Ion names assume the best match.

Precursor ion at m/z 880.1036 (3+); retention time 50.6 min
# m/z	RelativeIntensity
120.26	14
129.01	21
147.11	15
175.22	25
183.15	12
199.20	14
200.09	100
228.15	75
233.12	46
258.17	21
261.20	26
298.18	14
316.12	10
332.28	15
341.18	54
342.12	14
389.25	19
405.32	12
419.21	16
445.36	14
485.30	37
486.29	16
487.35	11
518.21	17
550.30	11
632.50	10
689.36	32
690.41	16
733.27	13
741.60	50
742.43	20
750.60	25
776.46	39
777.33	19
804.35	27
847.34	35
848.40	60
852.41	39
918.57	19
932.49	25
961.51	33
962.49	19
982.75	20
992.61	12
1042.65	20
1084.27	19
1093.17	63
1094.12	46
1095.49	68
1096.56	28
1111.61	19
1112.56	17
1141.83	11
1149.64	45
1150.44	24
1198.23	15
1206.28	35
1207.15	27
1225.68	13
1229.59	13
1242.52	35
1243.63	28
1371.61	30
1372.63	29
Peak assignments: {"y(1) +R": 175.22, "y(19)++": 1042.65, "y(20)++ +T": 1093.17, "y(21)++ +I": 1149.64, "y(22)++ +L": 1206.28, "b(2) +NI": 228.15, "b(3) +L": 341.18, "b(17)++": 932.49, "a(2)": 200.09, "y(15)++ or y(22)+++": 804.35}
Proposed peptide: NILITTNMMSSQNTANESSNALKR
Probability correct: 90%
Mods: none | Molecular formula: C106H184N34O40S2 | Cleavages seen: 6 of 23 | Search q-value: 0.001 | Precursor neutral mass: 2637.289 Da | Stretches of unproven order: N1-I2, T6-E17, S18-K23

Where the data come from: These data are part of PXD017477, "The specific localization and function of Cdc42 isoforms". Species sampled: Homo sapiens. Recorded for this sample: strain: HEK; material: cell lysate; extract: GFP-Trap immunoprecipitation, on-bead trypsin/LysC digest; time: 2 days after transfection. Protein cleavage by trypsin. These are HCD spectra acquired on Orbitrap Fusion. Fragment masses are of low resolution, good to about 0.5 m/z.